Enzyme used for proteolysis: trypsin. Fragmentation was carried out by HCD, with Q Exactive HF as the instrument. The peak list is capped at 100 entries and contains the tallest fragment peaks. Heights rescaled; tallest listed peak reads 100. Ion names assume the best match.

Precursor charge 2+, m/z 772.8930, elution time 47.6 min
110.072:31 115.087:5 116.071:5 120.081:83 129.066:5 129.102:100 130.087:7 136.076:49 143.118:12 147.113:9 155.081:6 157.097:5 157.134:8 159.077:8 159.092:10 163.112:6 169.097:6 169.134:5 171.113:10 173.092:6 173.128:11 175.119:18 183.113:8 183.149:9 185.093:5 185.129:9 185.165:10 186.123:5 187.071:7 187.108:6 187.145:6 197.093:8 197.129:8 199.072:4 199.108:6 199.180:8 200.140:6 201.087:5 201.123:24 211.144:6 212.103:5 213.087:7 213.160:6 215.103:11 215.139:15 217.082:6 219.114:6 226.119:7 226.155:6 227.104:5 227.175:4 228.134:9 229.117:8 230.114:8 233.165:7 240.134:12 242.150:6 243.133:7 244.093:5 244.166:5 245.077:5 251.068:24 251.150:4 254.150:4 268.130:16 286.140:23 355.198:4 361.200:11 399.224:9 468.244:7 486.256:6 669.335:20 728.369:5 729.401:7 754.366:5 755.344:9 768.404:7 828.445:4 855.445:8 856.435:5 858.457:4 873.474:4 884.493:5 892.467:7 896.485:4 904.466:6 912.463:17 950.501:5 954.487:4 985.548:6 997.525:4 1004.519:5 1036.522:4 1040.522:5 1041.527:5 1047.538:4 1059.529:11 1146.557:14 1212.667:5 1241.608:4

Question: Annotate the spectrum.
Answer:
y1+ +R 175.119
y5+ 669.335
y6+ +V 768.404
y8+ +GS 912.463
y9+ +F 1059.529
y10+ +S 1146.557
b2+ +[+42.0106]-AT 215.103
b3+ +A 286.140
b4+ +L 399.224
b5+ +S 486.256
b2-H2O+ 197.093
b3-H2O+ 268.130
b5-H2O+ 468.244
a2+ 187.108
imm. F 120.081
imm. Y 136.076

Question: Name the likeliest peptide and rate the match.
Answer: [+42.0106]-ATALSFGSVPSFYR
Estimated probability: 0.99

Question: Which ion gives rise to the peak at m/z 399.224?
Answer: The annotation at m/z 399.224 is b4+, which stands for the first 4 residues (ATAL), charge 1+.